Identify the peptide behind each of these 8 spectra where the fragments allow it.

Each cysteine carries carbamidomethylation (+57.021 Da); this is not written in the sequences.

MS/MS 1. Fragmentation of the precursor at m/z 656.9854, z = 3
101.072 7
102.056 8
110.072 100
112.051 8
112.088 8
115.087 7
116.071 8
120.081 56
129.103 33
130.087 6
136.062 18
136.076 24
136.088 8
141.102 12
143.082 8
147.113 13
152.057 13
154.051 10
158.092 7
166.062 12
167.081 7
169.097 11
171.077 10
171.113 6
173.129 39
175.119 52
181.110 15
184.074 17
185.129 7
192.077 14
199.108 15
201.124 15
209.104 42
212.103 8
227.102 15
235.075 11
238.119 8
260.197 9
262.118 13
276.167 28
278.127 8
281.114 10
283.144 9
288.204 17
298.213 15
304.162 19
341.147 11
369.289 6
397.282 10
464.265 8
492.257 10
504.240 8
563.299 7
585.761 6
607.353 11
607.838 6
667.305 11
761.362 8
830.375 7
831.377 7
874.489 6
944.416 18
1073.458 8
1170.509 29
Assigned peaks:
y1+: 175.119
y2+: 276.167
b2+: 169.097
y1-NH3+: 158.092
b3-H3PO4+: 238.119
a2+: 141.102
imm. Q: 101.072
imm. R-NH3: 112.088
Sequence: APS[+79.9663]VSVIQVDKMDKDTR
ID confidence: about even, 55%
Lower-ranked matches: APSVS[+79.9663]VIQVDKMDKDTR - less likely, 35%
Too few site-determining ions to place the modification firmly.
Protein: Myb transcription factor (NCU02315, V5ILL9)

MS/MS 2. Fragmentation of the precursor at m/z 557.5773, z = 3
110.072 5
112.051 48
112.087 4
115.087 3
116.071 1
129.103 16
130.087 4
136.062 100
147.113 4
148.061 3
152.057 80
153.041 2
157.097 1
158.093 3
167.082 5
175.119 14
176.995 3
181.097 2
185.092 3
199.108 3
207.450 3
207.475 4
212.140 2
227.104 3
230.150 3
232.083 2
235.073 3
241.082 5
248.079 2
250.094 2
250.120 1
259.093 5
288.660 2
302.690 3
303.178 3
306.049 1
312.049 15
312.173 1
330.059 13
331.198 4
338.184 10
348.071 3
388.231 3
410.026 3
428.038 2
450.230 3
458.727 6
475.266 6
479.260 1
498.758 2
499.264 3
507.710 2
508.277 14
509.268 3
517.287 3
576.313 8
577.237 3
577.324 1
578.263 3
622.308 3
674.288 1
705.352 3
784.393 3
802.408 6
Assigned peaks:
y1+: 175.119
y4+: 388.231
y5+: 475.266
y6+: 576.313
y6++: 288.660
y7+: 705.352
y8+: 802.408
y9++: 450.230
y10++: 498.758
b2+: 230.150
y1-NH3+: 158.093
y8-H2O+: 784.393
b2-H2O+: 212.140
b5-H3PO4+: 577.237
b6-H3PO4+: 674.288
imm. R-NH3: 112.087
Sequence: TKS[+79.9663]PT[+79.9663]PPPETSAAAR
ID confidence: highly likely, 85%
Modified residues: phosphorylation on S3 and phosphorylation on T5 | Molecular formula: C64H109N19O29P2 | Mass error: -0.8 ppm | Backbone bonds with an ion: 9 of 14 | Protein: S-adenosyl-L-methionine-dependent methyltransferase (NCU05842, Q7S5K1) | Stretches of unproven order: T1-K2, S3-T5

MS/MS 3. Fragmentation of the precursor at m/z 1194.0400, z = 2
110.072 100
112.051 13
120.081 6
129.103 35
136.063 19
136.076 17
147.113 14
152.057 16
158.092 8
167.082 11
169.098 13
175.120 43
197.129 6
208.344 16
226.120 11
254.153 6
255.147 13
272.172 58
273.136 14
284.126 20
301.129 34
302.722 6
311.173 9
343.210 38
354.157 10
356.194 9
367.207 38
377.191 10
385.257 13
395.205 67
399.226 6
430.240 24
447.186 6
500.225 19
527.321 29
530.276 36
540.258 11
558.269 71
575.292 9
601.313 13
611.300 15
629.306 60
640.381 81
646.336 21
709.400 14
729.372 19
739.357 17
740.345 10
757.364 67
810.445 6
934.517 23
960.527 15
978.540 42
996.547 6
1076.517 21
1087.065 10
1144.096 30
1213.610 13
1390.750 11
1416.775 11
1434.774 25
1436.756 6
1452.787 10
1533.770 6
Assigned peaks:
y1+: 175.120
y2+: 272.172
y3+: 343.210
y4+: 430.240
y6+: 640.381
y10+: 1076.517
b4+: 395.205
b5+: 558.269
b6+: 629.306
b7+: 757.364
b13++: 740.345
y1-NH3+: 158.092
y2-NH3+: 255.147
y7-H3PO4+: 709.400
y8-H3PO4+: 810.445
y10-H3PO4+: 978.540
b4-H2O+: 377.191
b5-H2O+: 540.258
b6-H2O+: 611.300
b7-H2O+: 739.357
b11-H3PO4+: 1213.610
a4+: 367.207
a5+: 530.276
a6+: 601.313
a7+: 729.372
int(PA): 169.098
int(QP): 226.120
int(HY-CO): 273.136
int(HY): 301.129
int(HYAQ): 500.225
imm. H: 110.072
imm. Y: 136.076
Sequence: TGVHYAQPYLT[+79.9663]PATS[+79.9663]PLSAPR
ID confidence: highly likely, 95%
Modified residues: phosphorylation on T11 and phosphorylation on S15 | Molecular formula: C101H157N27O36P2 | Mass error: -4.4 ppm | Backbone bonds with an ion: 11 of 20 | Protein: Glycerophosphocholine phosphodiesterase Gde1 (NCU01747, Q1K5R7) | Stretches of unproven order: T1-H4, P8-T11, P12-A13, T14-S15, P16-L17

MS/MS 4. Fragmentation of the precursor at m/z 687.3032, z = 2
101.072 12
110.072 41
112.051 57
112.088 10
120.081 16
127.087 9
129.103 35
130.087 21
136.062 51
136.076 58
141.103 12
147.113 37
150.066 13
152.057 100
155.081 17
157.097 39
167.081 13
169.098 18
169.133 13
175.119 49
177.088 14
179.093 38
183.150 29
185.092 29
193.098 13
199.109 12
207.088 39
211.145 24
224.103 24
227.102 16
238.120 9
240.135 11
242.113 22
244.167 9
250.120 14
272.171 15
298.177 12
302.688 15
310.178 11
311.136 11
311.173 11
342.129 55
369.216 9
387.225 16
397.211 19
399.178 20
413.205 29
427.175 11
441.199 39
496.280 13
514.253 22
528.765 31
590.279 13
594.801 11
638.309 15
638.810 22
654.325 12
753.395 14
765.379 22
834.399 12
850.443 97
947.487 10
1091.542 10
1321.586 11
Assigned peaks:
y1+: 147.113
y2+: 310.178
y3+: 397.211
y4+: 496.280
y7+: 765.379
b2+: 185.092
b3+: 242.113
y1-H2O+: 129.103
y1-NH3+: 130.087
y8-H3PO4+: 834.399
y9-H3PO4+: 947.487
y11-H3PO4+: 1091.542
y12-H3PO4++: 594.801
b2-H2O+: 167.081
b3-H2O+: 224.103
b4-H2O+: 311.136
a2+: 157.097
precursor-H3PO4++: 638.309
imm. Y: 136.076
precursor-H3PO4++ M+1: 638.810
Sequence: SPGSLS[+79.9663]PGDVSYK
ID confidence: highly likely, 95%
Modified residues: phosphorylation on S6 | Molecular formula: C56H89N14O24P | Mass error: +0.5 ppm | Backbone bonds with an ion: 7 of 12 | Protein: ADF-H domain-containing protein (NCU00432, U9W3H7) | Stretches of unproven order: S1-P2, S4-S6, P7-D9

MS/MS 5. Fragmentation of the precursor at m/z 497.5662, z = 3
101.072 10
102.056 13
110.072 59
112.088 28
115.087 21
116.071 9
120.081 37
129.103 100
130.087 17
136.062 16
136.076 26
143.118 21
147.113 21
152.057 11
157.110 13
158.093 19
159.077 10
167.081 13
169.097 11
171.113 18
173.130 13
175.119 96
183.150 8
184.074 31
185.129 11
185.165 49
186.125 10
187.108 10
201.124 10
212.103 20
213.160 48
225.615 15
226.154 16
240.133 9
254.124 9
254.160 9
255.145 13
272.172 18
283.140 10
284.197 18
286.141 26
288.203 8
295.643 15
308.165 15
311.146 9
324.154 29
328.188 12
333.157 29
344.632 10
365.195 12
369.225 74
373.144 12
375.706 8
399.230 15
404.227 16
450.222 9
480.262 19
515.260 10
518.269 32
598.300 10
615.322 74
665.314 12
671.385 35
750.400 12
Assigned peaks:
y1+: 175.119
y4+: 404.227
y5+: 518.269
y6+: 615.322
y6++: 308.165
y1-H2O+: 157.110
y1-NH3+: 158.093
y6-NH3+: 598.300
b4-H3PO4+: 450.222
b4-H3PO4++: 225.615
b5-H3PO4++: 254.124
b6-H2O++: 344.632
b7-H3PO4+: 665.314
b7-H3PO4++: 333.157
b7-H2O++: 373.144
int(PNA): 283.140
imm. H: 110.072
imm. R-NH3: 112.088
Sequence: RSS[+79.9663]HGTGLPNASAR
ID confidence: about even, 55%
Lower-ranked matches: RS[+79.9663]SHGTGLPNASAR - about even, 40%
Too few site-determining ions to place the modification firmly.
Protein: Sporulation protein RMD8 (NCU08370, Q7SGP5)

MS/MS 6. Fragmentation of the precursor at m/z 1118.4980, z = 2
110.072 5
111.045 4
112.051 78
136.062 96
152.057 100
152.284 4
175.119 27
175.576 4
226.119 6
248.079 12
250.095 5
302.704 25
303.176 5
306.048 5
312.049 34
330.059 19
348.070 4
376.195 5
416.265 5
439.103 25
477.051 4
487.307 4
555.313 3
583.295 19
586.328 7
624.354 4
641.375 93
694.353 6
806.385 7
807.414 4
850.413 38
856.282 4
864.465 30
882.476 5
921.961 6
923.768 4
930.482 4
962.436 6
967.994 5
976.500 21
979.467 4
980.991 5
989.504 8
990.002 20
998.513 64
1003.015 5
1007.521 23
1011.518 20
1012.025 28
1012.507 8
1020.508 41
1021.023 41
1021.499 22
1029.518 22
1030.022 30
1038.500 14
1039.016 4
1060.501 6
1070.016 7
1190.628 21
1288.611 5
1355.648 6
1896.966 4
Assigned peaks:
y1+: 175.119
y2+: 303.176
y3+: 416.265
y4+: 487.307
y6+: 641.375
y9+: 962.436
y12+: 1288.611
b5+: 583.295
y6-NH3+: 624.354
y9-H3PO4+: 864.465
y12-H3PO4+: 1190.628
b8-H3PO4+: 850.413
int(PGA): 226.119
Sequence: TPNNRPTS[+79.9663]PQTPGS[+79.9663]PGALQR
ID confidence: about even, 40%
Lower-ranked matches: T[+79.9663]PNNRPTSPQTPGS[+79.9663]PGALQR - less likely, 25%; TPNNRPTS[+79.9663]PQT[+79.9663]PGSPGALQR - less likely, 10%
Too few site-determining ions to place the modification firmly.

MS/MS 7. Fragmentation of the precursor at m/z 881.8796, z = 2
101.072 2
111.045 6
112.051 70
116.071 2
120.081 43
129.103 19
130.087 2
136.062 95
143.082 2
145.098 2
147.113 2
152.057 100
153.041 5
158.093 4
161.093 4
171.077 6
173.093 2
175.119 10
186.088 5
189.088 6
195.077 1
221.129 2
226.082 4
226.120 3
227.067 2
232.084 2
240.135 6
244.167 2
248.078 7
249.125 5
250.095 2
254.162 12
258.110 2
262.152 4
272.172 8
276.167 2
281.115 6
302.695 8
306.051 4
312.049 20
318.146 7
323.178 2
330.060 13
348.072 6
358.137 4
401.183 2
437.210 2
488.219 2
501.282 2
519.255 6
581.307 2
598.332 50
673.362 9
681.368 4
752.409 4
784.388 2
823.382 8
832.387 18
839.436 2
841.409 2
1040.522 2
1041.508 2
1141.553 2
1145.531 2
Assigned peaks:
y1+: 175.119
y2+: 276.167
y4+: 501.282
y5+: 598.332
b2+: 189.088
b4+: 437.210
y1-NH3+: 158.093
y5-NH3+: 581.307
y6-H3PO4+: 681.368
y7-H3PO4+: 752.409
y7-H2O+: 832.387
y8-H3PO4+: 839.436
y10-H3PO4+: 1040.522
y11-H3PO4+: 1141.553
b2-H2O+: 171.077
b3-H2O+: 318.146
a2+: 161.093
imm. Q: 101.072
imm. F: 120.081
Sequence: STFTSTSNSAT[+79.9663]PPQTR
ID confidence: more likely than not, 80%

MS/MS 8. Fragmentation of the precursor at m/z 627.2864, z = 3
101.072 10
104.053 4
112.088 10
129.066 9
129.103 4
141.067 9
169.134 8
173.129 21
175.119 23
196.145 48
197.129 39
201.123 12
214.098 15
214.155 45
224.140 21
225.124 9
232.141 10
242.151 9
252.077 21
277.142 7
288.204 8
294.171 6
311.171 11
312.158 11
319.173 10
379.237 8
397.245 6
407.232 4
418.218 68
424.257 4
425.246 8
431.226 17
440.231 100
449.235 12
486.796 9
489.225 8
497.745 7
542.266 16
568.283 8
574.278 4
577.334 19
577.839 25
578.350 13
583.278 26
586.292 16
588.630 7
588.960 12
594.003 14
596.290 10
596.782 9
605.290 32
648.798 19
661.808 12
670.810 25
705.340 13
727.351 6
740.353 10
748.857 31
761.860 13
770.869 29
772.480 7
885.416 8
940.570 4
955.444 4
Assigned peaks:
y1+: 175.119
y2+: 232.141
y3+: 319.173
y8++: 489.225
b2+: 242.151
y6-H3PO4+: 586.292
y8-H3PO4++: 440.231
y9-H3PO4++: 497.745
y11-H3PO4++: 605.290
y12-H3PO4++: 670.810
y13-H3PO4++: 727.351
y14-H3PO4++: 770.869
b2-H2O+: 224.140
b2-NH3+: 225.124
b3-H2O+: 311.171
b3-NH3+: 312.158
b4-H2O+: 424.257
b4-NH3+: 425.246
b8-H2O+: 885.416
a1+: 101.072
a2+: 214.155
imm. M: 104.053
imm. R-NH3: 112.088
Sequence: QLSLMSQDHRPTS[+79.9663]SGR
ID confidence: about even, 60%
Lower-ranked matches: QLSLMSQDHRPT[+79.9663]SSGR - less likely, 35%
Too few site-determining ions to place the modification firmly.
Protein: C2H2-type domain-containing protein (NCU00073, Q7RX77)

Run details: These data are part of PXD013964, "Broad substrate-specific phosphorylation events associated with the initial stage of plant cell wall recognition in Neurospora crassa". Sampled organism(s): Neurospora crassa. Enzyme: trypsin. Instrument: Q Exactive.